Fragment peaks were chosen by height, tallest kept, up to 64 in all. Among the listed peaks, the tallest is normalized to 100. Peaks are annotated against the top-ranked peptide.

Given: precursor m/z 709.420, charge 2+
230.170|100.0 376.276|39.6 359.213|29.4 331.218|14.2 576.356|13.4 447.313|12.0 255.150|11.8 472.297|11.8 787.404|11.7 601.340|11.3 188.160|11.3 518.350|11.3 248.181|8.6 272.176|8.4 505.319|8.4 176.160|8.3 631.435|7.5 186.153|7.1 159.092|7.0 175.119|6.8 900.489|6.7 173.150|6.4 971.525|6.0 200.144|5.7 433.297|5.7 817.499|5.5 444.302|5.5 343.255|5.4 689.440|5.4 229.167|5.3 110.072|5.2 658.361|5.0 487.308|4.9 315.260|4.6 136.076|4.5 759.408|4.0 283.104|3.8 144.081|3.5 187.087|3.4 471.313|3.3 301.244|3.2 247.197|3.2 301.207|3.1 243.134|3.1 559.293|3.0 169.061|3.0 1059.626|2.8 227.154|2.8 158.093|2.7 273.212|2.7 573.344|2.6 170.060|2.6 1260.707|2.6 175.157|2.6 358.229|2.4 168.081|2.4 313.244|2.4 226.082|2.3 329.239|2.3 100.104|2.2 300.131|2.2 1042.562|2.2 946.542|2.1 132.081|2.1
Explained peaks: tag ion = 230.170 | y1 = 376.276 | b1 = 359.213 | a1 = 331.218 | y2 = 447.313 | b2 = 472.297 | b5 = 787.404 | b3 = 601.340 | y3 = 518.350 | y4 = 631.435 | b6 = 900.489 | b7 = 971.525 | y6 = 817.499 | a2 = 444.302 | b4 = 658.361 | a5 = 759.408 | y8 = 1059.626 | a3 = 573.344 | b8 = 1042.562 | y7 = 946.542
Putative peptide: (+229.16)-ELEGEIAAK(+229.16) (0.99)
PTMs: a TMT 6/10/11-plex tag on the N-terminus and a TMT 6/10/11-plex tag on K9; Monoisotopic mass: 1416.8230 Da; Intensity explained: 58%; Bond coverage: 8 of 8

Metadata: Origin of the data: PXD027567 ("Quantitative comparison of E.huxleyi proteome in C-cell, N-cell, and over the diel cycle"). Origin (species): Emiliania huxleyi. Protein cleavage by trypsin. How were the spectra acquired? On Q Exactive HF, using HCD.